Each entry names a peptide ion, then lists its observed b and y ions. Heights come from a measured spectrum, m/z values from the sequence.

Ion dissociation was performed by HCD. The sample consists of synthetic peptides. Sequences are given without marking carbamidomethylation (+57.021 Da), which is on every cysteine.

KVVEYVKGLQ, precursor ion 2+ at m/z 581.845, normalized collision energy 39
147.076 | 333 (y1)
228.171 | 721 (b2)
260.160 | 55 (y2)
327.239 | 222 (b3)
445.277 | 999 (y4)
544.345 | 222 (y5)
619.345 | 222 (b5)
707.409 | 111 (y6)
718.413 | 277 (b6)
836.451 | 55 (y7)
935.520 | 111 (y8)

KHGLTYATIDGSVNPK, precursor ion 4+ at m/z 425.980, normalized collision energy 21
147.113 | 125 (y1)
229.142 | 75 (y4²⁺)
244.166 | 350 (y2)
272.658 | 100 (y5²⁺)
291.492 | 75 (b8³⁺)
301.169 | 75 (y6²⁺)
350.692 | 25 (b6²⁺)
358.208 | 500 (y3)
358.682 | 75 (y7²⁺)
386.211 | 250 (b7²⁺)
436.735 | 999 (b8²⁺)
457.277 | 749 (y4)
493.277 | 275 (b9²⁺)
537.314 | 75 (b5)
544.309 | 250 (y5)
550.790 | 225 (b10²⁺)
579.301 | 125 (b11²⁺)
601.330 | 674 (y6)
716.357 | 624 (y7)
771.415 | 175 (b7)
872.462 | 250 (b8)

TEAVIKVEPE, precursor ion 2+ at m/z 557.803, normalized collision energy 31
148.060 | 150 (y1)
231.098 | 999 (b2)
245.113 | 819 (y2)
301.163 | 40 (y5²⁺)
302.135 | 579 (b3)
374.156 | 30 (y3)
401.203 | 150 (b4)
514.287 | 60 (b5)
601.319 | 170 (y5)
642.382 | 10 (b6)
714.403 | 350 (y6)
741.451 | 60 (b7)
813.472 | 140 (y7)
870.493 | 190 (b8)
884.509 | 420 (y8)
1013.551 | 10 (y9)

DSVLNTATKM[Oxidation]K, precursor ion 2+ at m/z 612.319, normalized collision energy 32
147.113 | 123 (y1)
203.066 | 456 (b2)
294.148 | 315 (y2)
302.135 | 894 (b3)
405.213 | 140 (y7²⁺)
415.219 | 193 (b4)
422.243 | 193 (y3)
461.755 | 456 (y8²⁺)
511.289 | 280 (y9²⁺)
523.291 | 263 (y4)
529.262 | 35 (b5)
554.805 | 193 (y10²⁺)
594.328 | 350 (y5)
630.309 | 53 (b6)
695.376 | 456 (y6)
802.394 | 35 (b8)
809.419 | 999 (y7)
922.503 | 736 (y8)
1021.571 | 53 (y9)

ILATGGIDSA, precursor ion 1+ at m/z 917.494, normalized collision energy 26
177.087 | 30 (y2)
227.175 | 210 (b2)
292.114 | 140 (y3)
298.213 | 180 (b3)
399.260 | 210 (b4)
405.198 | 50 (y4)
456.282 | 140 (b5)
462.219 | 100 (y5)
513.303 | 999 (b6)
519.241 | 410 (y6)
620.289 | 779 (y7)
626.387 | 579 (b7)
691.326 | 599 (y8)
741.414 | 480 (b8)
804.410 | 90 (y9)
828.446 | 220 (b9)